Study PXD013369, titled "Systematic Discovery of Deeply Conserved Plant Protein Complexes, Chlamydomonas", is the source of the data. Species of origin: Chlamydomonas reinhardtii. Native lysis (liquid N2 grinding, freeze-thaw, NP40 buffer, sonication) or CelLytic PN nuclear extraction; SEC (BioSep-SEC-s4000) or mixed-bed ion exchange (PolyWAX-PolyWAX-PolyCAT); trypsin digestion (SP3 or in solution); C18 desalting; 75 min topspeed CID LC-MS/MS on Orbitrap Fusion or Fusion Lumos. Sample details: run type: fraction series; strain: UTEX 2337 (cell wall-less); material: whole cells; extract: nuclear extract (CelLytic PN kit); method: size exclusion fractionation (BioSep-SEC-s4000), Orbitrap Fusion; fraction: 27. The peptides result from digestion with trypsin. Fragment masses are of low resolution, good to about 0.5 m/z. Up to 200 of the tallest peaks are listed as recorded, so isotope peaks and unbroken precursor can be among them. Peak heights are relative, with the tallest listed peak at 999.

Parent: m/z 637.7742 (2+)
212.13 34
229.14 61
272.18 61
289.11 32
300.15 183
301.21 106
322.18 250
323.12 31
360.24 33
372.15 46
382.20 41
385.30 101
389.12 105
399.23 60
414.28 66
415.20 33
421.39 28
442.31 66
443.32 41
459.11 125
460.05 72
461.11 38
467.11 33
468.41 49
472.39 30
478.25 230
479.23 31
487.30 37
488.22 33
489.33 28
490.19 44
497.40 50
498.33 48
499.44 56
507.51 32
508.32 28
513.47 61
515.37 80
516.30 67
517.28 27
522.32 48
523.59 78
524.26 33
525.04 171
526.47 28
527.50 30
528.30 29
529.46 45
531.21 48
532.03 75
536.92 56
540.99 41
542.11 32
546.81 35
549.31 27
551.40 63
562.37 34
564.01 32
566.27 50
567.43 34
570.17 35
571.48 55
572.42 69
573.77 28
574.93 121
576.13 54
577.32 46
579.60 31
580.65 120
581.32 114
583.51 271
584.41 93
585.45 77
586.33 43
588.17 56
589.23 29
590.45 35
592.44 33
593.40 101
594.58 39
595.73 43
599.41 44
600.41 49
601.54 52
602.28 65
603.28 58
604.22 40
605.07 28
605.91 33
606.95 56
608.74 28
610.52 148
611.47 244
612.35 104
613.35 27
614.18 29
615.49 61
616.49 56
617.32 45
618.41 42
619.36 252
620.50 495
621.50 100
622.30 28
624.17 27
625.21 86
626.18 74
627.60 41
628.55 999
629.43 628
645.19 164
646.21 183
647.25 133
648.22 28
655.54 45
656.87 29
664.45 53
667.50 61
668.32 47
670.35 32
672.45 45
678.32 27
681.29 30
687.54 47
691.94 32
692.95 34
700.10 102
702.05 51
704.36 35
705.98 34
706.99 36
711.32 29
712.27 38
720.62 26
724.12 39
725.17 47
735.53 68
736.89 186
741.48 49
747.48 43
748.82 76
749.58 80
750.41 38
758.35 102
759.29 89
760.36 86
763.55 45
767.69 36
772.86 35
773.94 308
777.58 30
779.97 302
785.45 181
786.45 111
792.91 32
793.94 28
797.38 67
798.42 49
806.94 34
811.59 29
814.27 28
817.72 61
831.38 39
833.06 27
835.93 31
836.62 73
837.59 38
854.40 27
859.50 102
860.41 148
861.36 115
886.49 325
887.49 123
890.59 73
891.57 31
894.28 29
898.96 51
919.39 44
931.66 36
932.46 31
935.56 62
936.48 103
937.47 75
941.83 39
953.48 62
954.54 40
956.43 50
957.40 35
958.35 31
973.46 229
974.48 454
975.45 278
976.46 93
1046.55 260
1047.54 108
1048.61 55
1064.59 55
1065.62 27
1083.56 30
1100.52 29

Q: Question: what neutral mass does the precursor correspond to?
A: 1273.534 Da, calculated as (m/z − 1.00728) × 2.

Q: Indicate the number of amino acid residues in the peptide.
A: It has 10 residues.

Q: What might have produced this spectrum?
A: NNC[Carbamidomethyl]TFC[Carbamidomethyl]GVFR, high, 99%

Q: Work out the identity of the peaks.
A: 322.18 [y2], 421.39 [y3], 478.25 [y4], 785.45 [y6], 886.49 [y7], 1046.55 [y8], 229.14 [b2], 389.12 [b3], 490.19 [b4], 797.38 [b6], 854.40 [b7], 953.48 [b8], 1100.52 [b9], 212.13 [b2-NH3], 372.15 [b3-NH3], 619.36 [b5-H2O], 936.48 [b8-NH3], 628.55 [precursor-H2O++], 479.23 [y4 isotope], 786.45 [y6 isotope], 887.49 [y7 isotope], 937.47 [b8-NH3 isotope], 954.54 [b8 isotope], 1047.54 [y8 isotope]

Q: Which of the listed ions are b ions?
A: b2, b3, b4, b6, b7, b8 and b9.

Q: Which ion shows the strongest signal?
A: m/z 628.55 = precursor-H2O++; the whole peptide after loss of water.

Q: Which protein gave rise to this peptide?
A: Cytoplasmic tRNA 2-thiolation protein 1 (NCS6, A8JF71), residues 139 to 148.